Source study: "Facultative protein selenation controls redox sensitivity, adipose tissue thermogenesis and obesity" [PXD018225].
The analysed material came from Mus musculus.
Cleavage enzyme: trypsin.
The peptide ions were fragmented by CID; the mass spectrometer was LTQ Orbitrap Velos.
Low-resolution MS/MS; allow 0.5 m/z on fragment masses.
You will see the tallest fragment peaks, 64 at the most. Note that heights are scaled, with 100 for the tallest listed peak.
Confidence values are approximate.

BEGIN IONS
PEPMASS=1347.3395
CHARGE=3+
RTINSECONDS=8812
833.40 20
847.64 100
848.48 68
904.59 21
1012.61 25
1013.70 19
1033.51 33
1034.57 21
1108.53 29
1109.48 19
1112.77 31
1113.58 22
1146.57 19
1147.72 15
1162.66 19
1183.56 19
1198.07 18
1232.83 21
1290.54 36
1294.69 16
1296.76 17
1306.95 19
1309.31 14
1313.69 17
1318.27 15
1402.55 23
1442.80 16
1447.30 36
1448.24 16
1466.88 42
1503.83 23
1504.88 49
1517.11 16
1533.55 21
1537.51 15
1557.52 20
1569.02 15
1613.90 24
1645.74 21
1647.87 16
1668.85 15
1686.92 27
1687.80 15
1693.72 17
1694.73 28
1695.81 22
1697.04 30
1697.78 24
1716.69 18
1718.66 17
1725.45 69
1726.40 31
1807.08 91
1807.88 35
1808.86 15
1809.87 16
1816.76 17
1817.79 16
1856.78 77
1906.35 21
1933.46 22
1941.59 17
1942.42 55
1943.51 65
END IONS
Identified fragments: 1108.53 -> y9; 1693.72 -> y11; 847.64 -> y11²⁺; 1162.66 -> y17²⁺; 1198.07 -> y18²⁺; 1290.54 -> y20²⁺; 1569.02 -> y24²⁺; 1697.04 -> y28²⁺; 1725.45 -> y29²⁺; 1807.08 -> y30²⁺; 1856.78 -> y31²⁺; 833.40 -> b7; 904.59 -> b8; 1033.51 -> b9; 1146.57 -> b10; 1645.74 -> b14; 1466.88 -> b23²⁺; 1686.92 -> b27²⁺; 1933.46 -> b31²⁺; 1112.77 -> y27³⁺ or y16²⁺; 1034.57 -> b9 isotope; 1109.48 -> y9 isotope; 1147.72 -> b10 isotope
Sequences that fit:
#1 (tmt)-VVYGGGAAEISC(nem)ALAVSQ(deam)EADK(tmt)C(nem)PTLEQYAMR | 75%
#2 (tmt)-VVYGGGAAEISC(nem)ALAVSQEADK(tmt)C(nem)PTLEQ(deam)YAMR | 10%
#3 none of these | 15%
Protein's organism: Mus musculus